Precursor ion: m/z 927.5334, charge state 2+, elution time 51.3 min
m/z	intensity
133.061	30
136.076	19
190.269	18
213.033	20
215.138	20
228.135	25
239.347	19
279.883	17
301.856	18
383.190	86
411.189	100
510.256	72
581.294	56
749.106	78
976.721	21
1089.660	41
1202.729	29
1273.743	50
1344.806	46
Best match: (pyro)-QADIVAALTLEVLKGTTK (90%)
Theoretical neutral mass: 1853.0510 Da; Share of listed intensity explained: 59%; Bond coverage: 5 of 17; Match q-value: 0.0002; Neutral mass: 1853.052 Da
Fragment annotation: 215.138 [int LT], 383.190 [a4], 411.189 [b4], 510.256 [b5], 581.294 [b6], 1089.660 [y10], 1202.729 [y11], 1344.806 [y13]

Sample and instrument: The digest was prepared with trypsin. Acquisition details: instrument Q Exactive HF, fragmentation HCD.